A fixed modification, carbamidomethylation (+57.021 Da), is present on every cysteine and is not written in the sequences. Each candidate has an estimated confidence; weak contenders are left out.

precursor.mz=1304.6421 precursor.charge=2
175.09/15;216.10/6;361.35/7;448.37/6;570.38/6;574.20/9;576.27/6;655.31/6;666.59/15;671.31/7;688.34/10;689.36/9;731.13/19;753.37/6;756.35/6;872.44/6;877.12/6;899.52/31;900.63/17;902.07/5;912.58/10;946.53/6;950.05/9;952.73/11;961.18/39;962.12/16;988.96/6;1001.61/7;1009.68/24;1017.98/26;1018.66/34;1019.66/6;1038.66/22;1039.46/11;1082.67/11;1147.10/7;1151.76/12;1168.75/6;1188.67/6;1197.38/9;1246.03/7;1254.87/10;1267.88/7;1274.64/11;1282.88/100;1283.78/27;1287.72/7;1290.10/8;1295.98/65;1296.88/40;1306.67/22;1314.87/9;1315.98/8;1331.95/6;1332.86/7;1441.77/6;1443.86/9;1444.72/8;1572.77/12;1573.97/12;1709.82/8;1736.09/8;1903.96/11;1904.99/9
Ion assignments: y1 +R (175.09), y2 +W (361.35), y3 +S (448.37), y4 +Q (576.27), y7 +PLL (899.52), y9 +IR (1168.75), y10 +Y (1331.95), y10^2 (666.59), y11^2 +E (731.13), y13^2 +YE (877.12), y14^2 +A (912.58), y15^2 +P (961.18), y16^2 +N (1017.98), y17^2 +E (1082.67), y19^2 +TQ (1197.38), b2 +TN (216.10), b5 +TQE (574.20), b6 +N (688.34), b14 (1709.82), y8-NH3 (1038.66), y9-NH3 (1151.76), y10-NH3 (1314.87), y11-NH3 (1443.86), y12-NH3 (1572.77), y15-NH3 (1903.96), b9-H2O (1001.61), prec-H2O^2 (1295.98), y7+i (900.63), y8-NH3+i (1039.46), y10-NH3+i (1315.98), y11-NH3+i (1444.72), y12-NH3+i (1573.97), y15-NH3+i (1904.99)
Candidate: TNTQENPAYEEYIRPLLQSWR, probability 99%
PTMs: none
Theoretical neutral mass: 2607.2718 Da
Error: -0.8 ppm
Backbone bonds with an ion: 14 of 20
From protein: Peroxisomal acyl-coenzyme A oxidase 2 (ACOX2, Q99424)
Residues: 658-678
Precursor neutral mass: 2607.270 Da
Cleavage: one end was not made by the enzyme

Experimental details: The sample comes from Homo sapiens. The proteins underwent trypsin digestion. Mass spectrometer Orbitrap Fusion, fragmentation HCD. Expect fragment mass errors of up to 0.5 m/z.